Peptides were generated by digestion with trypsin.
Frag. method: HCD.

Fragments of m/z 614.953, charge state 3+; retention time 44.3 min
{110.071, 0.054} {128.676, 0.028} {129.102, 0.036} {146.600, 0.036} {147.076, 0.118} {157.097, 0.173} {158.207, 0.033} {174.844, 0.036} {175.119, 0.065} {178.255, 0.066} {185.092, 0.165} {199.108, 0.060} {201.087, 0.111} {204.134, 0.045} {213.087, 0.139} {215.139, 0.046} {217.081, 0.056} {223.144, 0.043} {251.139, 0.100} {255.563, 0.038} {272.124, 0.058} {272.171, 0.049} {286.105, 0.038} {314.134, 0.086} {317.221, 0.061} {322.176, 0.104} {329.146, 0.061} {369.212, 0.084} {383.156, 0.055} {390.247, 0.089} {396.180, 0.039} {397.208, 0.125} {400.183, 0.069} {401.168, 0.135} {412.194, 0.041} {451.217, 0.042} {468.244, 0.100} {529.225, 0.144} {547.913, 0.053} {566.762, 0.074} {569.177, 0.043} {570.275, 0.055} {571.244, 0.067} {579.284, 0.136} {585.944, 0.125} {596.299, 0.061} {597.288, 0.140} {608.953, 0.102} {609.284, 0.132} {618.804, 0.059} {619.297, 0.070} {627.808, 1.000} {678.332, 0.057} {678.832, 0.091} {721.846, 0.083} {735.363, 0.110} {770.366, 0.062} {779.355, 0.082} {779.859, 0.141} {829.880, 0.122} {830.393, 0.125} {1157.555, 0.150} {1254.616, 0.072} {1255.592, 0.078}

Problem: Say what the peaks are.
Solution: [(175.12, "y1+"), (390.25, "y3+"), (735.36, "y6+"), (1157.56, "y10+"), (579.28, "y10++"), (1254.62, "y11+"), (627.81, "y11++"), (678.33, "y12++"), (721.85, "y13++"), (779.36, "y14++"), (829.88, "y15++"), (585.94, "y16+++"), (185.09, "b2+"), (401.17, "b4+"), (570.28, "y10-H2O++"), (618.80, "y11-H2O++"), (619.30, "y11-NH3++"), (770.37, "y14-H2O++"), (383.16, "b4-H2O+"), (157.10, "a2+"), (608.95, "precursor-H2O+++"), (609.28, "precursor-NH3+++"), (199.11, "internal PT"), (217.08, "internal TD"), (314.13, "internal PTD"), (110.07, "imm(H)"), (678.83, "y12++ isotope"), (779.86, "y14++ isotope")]

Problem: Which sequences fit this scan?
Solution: SPTDSTPPSTHTEDSKR
Assignment confidence: 0.99
Lower-ranked matches: none